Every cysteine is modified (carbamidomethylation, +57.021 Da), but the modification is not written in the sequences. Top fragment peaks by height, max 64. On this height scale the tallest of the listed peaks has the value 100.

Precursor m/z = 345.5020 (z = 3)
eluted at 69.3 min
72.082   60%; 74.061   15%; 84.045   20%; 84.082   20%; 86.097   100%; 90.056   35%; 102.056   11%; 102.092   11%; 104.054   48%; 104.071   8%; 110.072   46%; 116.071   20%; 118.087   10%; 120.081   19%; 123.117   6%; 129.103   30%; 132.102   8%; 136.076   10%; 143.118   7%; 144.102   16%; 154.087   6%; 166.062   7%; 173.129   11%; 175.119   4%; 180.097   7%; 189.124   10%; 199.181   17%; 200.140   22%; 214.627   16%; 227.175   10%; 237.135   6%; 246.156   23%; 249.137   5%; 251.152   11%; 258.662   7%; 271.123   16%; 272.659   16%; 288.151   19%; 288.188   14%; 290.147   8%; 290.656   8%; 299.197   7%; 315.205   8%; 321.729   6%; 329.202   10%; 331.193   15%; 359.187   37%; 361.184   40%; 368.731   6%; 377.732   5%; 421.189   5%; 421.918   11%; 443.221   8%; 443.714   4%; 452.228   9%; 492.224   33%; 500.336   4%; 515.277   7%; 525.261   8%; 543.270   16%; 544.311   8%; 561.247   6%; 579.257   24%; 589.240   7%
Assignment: MRAPSMDRA 0.99
Molecular formula: C40H71N15O13S2; Mass error: +4.3 ppm; Protein's organism: Homo sapiens; Observed mass: 1033.484 Da; Residues whose order the peaks leave open: none
Peaks accounted for: 90.056 is y1; 246.156 is y2; 361.184 is y3; 492.224 is y4; 579.257 is y5; 452.228 is y8++; 288.151 is b2; 359.187 is b3; 180.097 is b3++; 543.270 is b5; 561.247 is y5-H2O; 443.221 is y8-H2O++; 443.714 is y8-NH3++; 271.123 is b2-NH3; 525.261 is b5-H2O; 331.193 is a3; 515.277 is a5; 104.054 is immonium M

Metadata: This one is from Homo sapiens. Sample details: material: glioblastoma cell line cells. Fragmentation was carried out by HCD.